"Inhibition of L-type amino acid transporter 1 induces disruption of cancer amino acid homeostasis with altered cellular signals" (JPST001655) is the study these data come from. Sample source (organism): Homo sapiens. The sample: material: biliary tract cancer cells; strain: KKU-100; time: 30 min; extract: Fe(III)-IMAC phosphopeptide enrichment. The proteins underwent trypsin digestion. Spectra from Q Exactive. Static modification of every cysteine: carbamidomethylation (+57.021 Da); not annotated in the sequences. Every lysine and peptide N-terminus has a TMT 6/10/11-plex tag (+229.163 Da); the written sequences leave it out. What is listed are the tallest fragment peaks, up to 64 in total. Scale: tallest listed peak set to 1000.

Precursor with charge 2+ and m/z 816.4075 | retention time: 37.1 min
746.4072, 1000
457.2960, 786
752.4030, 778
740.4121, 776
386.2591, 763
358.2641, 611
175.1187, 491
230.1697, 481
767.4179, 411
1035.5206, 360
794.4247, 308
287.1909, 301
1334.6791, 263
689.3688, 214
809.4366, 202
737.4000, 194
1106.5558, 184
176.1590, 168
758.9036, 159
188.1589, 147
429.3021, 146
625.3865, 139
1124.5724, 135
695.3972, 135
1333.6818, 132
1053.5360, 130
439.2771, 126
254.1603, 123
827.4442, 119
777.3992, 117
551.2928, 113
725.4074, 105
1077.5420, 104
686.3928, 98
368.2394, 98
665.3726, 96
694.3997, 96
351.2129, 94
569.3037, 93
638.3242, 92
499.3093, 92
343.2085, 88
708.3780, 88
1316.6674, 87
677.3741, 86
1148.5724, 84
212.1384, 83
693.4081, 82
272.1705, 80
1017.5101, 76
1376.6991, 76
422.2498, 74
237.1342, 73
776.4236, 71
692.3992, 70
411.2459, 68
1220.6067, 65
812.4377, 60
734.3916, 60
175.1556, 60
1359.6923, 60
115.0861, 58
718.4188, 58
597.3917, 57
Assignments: y1 = 175.1187; cleaved tag = 230.1697; internal PR = 254.1603; b1 = 287.1909; a2 = 358.2641; b2 = 386.2591; y3-NH3 = 411.2459; a3 = 429.3021; b3 = 457.2960; y4 = 499.3093; internal PEAPR = 551.2928; a5 = 597.3917; b5 = 625.3865; y6-NH3 = 708.3780; y6 = 725.4074; b6 = 740.4121; precursor-H3PO4^2 = 767.4179; y7-H3PO4 = 794.4247; b7-H3PO4 = 809.4366; b9-H3PO4 = 1035.5206; y10-H3PO4 = 1077.5420; b10-H3PO4 = 1106.5558; y11-H3PO4 = 1148.5724
ID: GVAPADS[Phospho]PEAPRR
Probability: 0.99
Share of listed intensity explained: 54%; Cleavages seen: 8 of 12; Source protein: Ankyrin repeat and IBR domain-containing protein 1 (ANKIB1, Q9P2G1); Organism: Homo sapiens; Residues the ladder does not order: P4-A5, P8-E9, A10-R12